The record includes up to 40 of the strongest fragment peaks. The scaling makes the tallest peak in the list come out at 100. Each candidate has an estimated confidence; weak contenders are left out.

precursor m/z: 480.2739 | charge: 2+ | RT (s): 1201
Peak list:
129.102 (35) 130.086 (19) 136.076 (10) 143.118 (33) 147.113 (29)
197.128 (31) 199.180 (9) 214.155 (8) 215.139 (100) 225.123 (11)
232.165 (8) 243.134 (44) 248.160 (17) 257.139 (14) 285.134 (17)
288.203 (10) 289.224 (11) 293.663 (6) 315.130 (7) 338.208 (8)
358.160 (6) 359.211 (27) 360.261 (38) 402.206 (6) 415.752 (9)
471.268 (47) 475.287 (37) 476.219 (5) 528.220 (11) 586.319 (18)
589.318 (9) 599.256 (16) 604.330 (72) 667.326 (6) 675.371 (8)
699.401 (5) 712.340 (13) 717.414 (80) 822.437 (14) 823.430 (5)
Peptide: ELLEDAK(me)K
Posterior probability: 0.90
Formula: C42H74N10O15
Monoisotopic mass: 958.5335 Da
Mass error: -0.3 ppm
Explained intensity: 71%
Cleavages seen: 7 of 7
Annotated peaks: 129.102 = y(1)-H2O; 130.086 = y(1)-NH3; 147.113 = y(1); 214.155 = int. AK(me); 215.139 = a(2); 225.123 = b(2)-H2O; 243.134 = b(2); 289.224 = y(2); 293.663 = y(5)-H2O(2+); 338.208 = b(3)-H2O; 358.160 = int. LED; 359.211 = y(6)(2+); 360.261 = y(3); 415.752 = y(7)(2+); 471.268 = parent-H2O(2+); 475.287 = y(4); 586.319 = y(5)-H2O; 604.330 = y(5); 699.401 = y(6)-H2O; 717.414 = y(6)

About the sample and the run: Recorded for this sample: organism: Metallosphaera javensis and Candidatus Micrarchaeota ARM-1; material: whole cells; treatment: co-culture with symbiont ARM-1. For digestion, trypsin was used. The fragmentation method was HCD, and the measurements were made on Orbitrap Exploris 480.